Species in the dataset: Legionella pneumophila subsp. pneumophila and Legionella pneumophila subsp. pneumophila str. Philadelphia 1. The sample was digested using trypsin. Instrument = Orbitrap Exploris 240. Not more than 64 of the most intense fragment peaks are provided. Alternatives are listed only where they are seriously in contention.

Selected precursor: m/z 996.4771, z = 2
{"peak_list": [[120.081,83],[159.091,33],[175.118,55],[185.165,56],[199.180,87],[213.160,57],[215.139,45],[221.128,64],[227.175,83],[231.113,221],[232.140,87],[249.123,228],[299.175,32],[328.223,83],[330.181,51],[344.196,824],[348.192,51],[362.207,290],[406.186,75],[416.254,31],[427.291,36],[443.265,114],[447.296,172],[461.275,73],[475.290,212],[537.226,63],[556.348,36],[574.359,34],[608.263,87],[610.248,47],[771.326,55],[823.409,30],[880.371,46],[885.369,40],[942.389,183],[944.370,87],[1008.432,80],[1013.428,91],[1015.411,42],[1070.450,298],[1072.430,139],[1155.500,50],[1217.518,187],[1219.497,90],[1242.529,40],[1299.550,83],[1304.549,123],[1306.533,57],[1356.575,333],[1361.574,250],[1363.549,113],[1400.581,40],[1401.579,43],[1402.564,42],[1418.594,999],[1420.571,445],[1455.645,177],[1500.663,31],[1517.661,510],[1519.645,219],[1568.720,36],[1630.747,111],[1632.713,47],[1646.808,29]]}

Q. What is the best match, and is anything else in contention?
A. FTIIVGGSFGAGNYAMC(pam)GR
P(correct): 90%

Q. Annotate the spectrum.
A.
m/z 1418.594: y14
m/z 344.196: b3-H2O
m/z 1517.661: y15
m/z 1070.450: y10
m/z 362.207: b3
m/z 1361.574: y13
m/z 249.123: b2
m/z 231.113: b2-H2O
m/z 475.290: b4
m/z 1217.518: y11
m/z 942.389: y8
m/z 447.296: a4
m/z 1304.549: y12
m/z 1630.747: y16
m/z 1013.428: y9
m/z 199.180: int(II-CO)
m/z 608.263: y5
m/z 232.140: y2
m/z 120.081: F immonium
m/z 328.223: int(TII)
m/z 227.175: int(II)
m/z 406.186: y3
m/z 221.128: a2
m/z 537.226: y4
m/z 213.160: int(IV)
m/z 185.165: int(IV-CO)
m/z 771.326: y6
m/z 175.118: y1
m/z 215.139: int(TI)
m/z 1401.579: y14-H2O iso1
m/z 1400.581: y14-H2O
m/z 885.369: y7
m/z 427.291: int(TIIV)
m/z 556.348: b5-H2O
m/z 574.359: b5

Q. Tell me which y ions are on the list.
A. y1, y2, y3, y4, y5, y6, y7, y8, y9, y10, y11, y12, y13, y14, y15 and y16.